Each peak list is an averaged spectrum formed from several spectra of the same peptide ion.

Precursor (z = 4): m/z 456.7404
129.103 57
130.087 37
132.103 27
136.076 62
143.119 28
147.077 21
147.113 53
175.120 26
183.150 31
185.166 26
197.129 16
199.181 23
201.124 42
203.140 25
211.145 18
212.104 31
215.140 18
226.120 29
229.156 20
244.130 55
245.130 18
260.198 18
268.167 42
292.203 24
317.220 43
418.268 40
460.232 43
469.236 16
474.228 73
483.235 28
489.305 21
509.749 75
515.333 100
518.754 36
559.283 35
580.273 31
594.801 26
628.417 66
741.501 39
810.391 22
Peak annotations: 147.113 -> y1, 260.198 -> y2, 317.220 -> y3, 418.268 -> y4, 489.305 -> y5, 483.235 -> b7 2+, 518.754 -> b8 2+, 129.103 -> y1-H2O, 130.087 -> y1-NH3, 201.124 -> y4-NH3 2+, 810.391 -> b6-H2O, 474.228 -> b7-H2O 2+, 509.749 -> b8-H2O 2+, 559.283 -> b9-H2O 2+, 594.801 -> b10-H2O 2+
Best match: EDQRLWHAVAEATGLK
Est. probability: 0.90
Mods: none; Elemental formula: C80H126N24O25; Explained intensity: 42%; Backbone bonds with an ion: 7 of 15; Source protein: GMP/IMP nucleotidase YrfG (yrfG, P64636)

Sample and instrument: The sample was obtained from Escherichia coli. The peptide ions were fragmented by HCD.